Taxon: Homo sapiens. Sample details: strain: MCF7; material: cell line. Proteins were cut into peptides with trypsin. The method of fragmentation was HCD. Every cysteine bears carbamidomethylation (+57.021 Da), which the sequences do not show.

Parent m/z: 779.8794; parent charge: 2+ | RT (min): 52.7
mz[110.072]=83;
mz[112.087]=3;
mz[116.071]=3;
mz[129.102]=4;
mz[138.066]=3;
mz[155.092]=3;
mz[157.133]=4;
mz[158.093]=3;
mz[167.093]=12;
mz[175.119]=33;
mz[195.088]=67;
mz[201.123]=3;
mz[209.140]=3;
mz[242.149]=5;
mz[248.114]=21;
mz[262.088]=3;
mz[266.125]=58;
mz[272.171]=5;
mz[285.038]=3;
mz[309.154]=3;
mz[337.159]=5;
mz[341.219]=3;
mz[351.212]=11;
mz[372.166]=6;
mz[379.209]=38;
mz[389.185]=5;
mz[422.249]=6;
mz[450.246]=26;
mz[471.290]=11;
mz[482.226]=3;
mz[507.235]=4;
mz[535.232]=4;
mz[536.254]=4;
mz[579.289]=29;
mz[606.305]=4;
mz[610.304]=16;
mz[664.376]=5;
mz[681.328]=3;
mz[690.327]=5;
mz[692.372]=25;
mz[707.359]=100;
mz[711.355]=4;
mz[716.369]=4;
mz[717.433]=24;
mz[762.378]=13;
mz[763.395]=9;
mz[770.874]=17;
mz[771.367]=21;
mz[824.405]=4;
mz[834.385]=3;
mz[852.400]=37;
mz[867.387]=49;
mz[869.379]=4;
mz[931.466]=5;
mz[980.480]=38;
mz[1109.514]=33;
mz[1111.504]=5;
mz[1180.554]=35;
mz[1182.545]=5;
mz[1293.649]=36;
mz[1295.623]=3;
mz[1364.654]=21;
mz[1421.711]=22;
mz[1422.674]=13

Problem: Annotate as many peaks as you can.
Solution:
ion	m/z
y1 +R	175.12
y6	610.30
y7 +P	707.36
y8 +C	867.39
y9 +L	980.48
y10 +E	1109.51
y11 +A	1180.55
y12 +L	1293.65
y14 +GA	1421.71
y14²⁺	711.36
b2 +HG	195.09
b3 +A	266.13
b4 +L	379.21
b5 +A	450.25
b6 +E	579.29
b7 +L	692.37
b8 +C	852.40
y1-NH3	158.09
y7-NH3	690.33
y9-NH3²⁺	482.23
b3-H2O	248.11
b8-H2O	834.39
a2	167.09
a4	351.21
a5	422.25
a7	664.38
a8	824.41
prec-H2O²⁺	770.87
prec-NH3²⁺	771.37
internal-GAL	242.15
internal-PPGG	309.15
immonium H	110.07
immonium R-NH3	112.09

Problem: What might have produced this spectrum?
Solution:
#1 HGALAELCPPGGSHR - 99%

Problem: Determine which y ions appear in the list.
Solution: y1, y6, y7, y8, y9, y10, y11, y12 and y14.